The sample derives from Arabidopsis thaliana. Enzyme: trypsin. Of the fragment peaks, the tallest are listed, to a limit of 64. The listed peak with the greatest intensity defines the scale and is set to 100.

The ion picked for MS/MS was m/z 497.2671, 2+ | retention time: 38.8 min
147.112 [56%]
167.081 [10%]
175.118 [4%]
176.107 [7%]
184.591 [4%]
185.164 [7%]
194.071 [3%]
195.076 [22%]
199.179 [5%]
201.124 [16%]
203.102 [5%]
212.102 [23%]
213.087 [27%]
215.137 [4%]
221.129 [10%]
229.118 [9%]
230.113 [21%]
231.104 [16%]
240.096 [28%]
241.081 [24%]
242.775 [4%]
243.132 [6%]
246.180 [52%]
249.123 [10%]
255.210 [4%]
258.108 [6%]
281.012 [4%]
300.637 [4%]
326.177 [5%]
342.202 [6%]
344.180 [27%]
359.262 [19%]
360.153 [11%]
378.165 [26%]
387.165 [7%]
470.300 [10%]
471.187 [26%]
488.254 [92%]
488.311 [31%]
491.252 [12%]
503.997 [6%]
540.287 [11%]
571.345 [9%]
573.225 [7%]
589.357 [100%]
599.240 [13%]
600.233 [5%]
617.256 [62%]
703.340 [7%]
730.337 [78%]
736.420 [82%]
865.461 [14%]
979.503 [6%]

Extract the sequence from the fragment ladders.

The precursor ion at m/z 497.2671 carries charge 2+, so its neutral mass is 992.520 Da.

Series: y; read from: C-terminus; start: water plus a proton (19.018):
y1 147.112: +128.094 = K
y2 246.180: +99.068 = V
y3 359.262: +113.082 = L/I
y4 488.311: +129.049 = E
y5 589.357: +101.046 = T
y6 736.420: +147.063 = F
y7 865.461: +129.041 = E
Subtract the last y ion from the whole peptide (MH+): 128.07 = Q

The match is QEFTELVK (calculated mass 992.518 Da). The steps do not tell L from I, so the letters chosen there are not shown by the ladders.

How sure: very high
Ions assigned:
y1: 147.11
EL-CO internal: 215.14
FT-CO internal: 221.13
a2: 230.11
b2-H2O: 240.10
b2-NH3: 241.08
EL internal: 243.13
y2: 246.18
FT internal: 249.12
b2: 258.11
ELV internal: 342.20
TEL internal: 344.18
y3: 359.26
EFT-H2O internal: 360.15
EFT internal: 378.17
b3-H2O: 387.17
y4-H2O: 470.30
prec-H2O++: 488.25
y4: 488.31
FTEL internal: 491.25
y5-H2O: 571.35
y5: 589.36
b5-H2O: 617.26
b6-H2O: 730.34
y6: 736.42
y7: 865.46